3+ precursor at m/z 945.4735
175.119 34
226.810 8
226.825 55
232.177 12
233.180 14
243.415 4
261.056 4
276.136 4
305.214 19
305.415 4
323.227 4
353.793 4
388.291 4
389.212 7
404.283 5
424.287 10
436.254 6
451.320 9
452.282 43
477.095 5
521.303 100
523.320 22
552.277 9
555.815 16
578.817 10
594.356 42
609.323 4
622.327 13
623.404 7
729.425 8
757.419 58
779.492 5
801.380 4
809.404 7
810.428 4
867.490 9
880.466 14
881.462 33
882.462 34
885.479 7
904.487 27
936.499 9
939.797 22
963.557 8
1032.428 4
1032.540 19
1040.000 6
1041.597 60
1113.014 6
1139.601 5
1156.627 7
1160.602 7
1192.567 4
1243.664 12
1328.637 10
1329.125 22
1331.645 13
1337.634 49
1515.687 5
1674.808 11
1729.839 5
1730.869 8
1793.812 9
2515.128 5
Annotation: 521.30: y6++; 1041.60: y6; 757.42: b4; 452.28: b1; 594.36: b3; 175.12: y1; 904.49: b5; 523.32: b2; 939.80: p-NH3+++; 1032.54: b6; 305.21: intact tag; 622.33: y8++; 1243.66: y8; 1674.81: y12; 424.29: a1; 578.82: y7++; 552.28: y4; 1793.81: b13; 729.43: a4; 1156.63: y7; 1160.60: b7; 389.21: y3; 809.40: y11++; 1139.60: y7-NH3; 276.14: FQ internal
Assignment: [TMTpro]-FAAYFQQGNMESN[Deamidated]GK[TMTpro]YVDR 99%
Calculated monoisotopic mass: 2833.3991 Da
Explained intensity: 57%
Bond coverage: 14 of 18
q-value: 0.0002
Measured neutral mass: 2833.399 Da

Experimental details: The digestion used trypsin. Tandem mass spectra were obtained on Orbitrap Fusion Lumos.